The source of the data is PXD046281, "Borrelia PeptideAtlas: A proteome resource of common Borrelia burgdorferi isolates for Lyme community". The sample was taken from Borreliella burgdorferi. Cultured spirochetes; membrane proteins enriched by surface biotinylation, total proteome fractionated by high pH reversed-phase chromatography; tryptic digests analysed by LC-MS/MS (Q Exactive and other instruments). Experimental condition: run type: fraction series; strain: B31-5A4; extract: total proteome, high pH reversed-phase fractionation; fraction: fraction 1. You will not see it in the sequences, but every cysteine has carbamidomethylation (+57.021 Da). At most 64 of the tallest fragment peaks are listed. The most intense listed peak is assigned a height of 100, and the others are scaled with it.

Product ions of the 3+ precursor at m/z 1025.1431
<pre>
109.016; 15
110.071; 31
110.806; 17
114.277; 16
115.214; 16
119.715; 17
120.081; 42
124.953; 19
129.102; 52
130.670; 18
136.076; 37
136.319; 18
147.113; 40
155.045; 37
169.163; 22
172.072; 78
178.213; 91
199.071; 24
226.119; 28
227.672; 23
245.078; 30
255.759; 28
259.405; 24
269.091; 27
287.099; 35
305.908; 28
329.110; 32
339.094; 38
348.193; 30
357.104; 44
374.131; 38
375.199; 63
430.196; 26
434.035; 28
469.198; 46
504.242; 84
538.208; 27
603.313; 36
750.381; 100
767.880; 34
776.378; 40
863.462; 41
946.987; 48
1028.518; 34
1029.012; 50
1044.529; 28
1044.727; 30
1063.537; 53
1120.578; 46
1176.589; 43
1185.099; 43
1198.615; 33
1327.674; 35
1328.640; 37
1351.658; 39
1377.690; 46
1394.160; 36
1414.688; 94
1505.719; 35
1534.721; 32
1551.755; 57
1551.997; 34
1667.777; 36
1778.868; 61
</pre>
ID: GNDSSEDELAYIINHSESTFIFVENNK isolated at M+1 (probable)
Modifications: none
Elemental formula: C133H198N34O50
Calculated monoisotopic mass: 3071.3996 Da
Bonds covered: 14 of 26
Order taken from the database: G1-N2, S5-L9, A10-I12, I13-N14, S16-E17, S18-F20
Interpreted peaks: H immonium = 110.071, F immonium = 120.081, y1-H2O = 129.102, Y immonium = 136.076, y1 = 147.113, b2-NH3 = 155.045, b2 = 172.072, internal ED = 245.078, b3-H2O = 269.091, b3 = 287.099, internal LAY = 348.193, b4-NH3 = 357.104, b4 = 374.131, y3 = 375.199, y4 = 504.242, y5 = 603.313, y6 = 750.381, y13^2 = 776.378, y7 = 863.462, y18^2 = 1063.537, y10 = 1198.615, y12 = 1414.688, y13-NH3 = 1534.721, y13 = 1551.755, y15 = 1778.868